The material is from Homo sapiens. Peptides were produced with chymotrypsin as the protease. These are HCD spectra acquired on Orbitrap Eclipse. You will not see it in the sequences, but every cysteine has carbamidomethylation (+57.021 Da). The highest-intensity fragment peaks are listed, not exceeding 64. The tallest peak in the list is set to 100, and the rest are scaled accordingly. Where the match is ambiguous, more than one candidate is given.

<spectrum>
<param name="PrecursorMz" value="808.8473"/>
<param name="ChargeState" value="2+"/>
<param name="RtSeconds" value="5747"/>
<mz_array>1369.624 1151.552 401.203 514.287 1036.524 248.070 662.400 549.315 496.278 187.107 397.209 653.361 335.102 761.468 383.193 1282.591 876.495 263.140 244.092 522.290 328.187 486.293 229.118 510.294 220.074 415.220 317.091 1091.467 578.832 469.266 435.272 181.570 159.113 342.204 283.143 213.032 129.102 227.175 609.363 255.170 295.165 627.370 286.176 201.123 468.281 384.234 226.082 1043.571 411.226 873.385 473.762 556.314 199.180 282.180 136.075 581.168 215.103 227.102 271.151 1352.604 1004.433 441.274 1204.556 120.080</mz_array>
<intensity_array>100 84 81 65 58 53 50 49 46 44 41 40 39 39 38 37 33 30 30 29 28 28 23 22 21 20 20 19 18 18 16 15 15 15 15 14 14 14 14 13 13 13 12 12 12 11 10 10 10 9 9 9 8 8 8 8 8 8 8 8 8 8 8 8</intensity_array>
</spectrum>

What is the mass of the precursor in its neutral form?
Computed: 1615.680 Da. Method: (m/z − 1.00728) × 2.

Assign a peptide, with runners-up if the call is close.
SCSMDCDVINRIF
Conf.: almost certain, 99%

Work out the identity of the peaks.
435.272  y3
549.315  y4
662.400  y5
761.468  y6
876.495  y7
1036.524  y8
1151.552  y9
1282.591  y10
1369.624  y11
248.070  b2
335.102  b3
581.168  b5
1352.604  y11-NH3
317.091  b3-H2O
220.074  a2
328.187  int(DVI)
384.234  int(INR)
120.080  Imm-F

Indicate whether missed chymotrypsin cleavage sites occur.
Zero missed sites.

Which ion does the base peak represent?
Assignment for m/z 1369.624: y11, i.e. the last 11 residues (SMDCDVINRIF), charge 1+.

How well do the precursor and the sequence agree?
With a calculated m/z of 808.8469, the error comes to +0.5 ppm.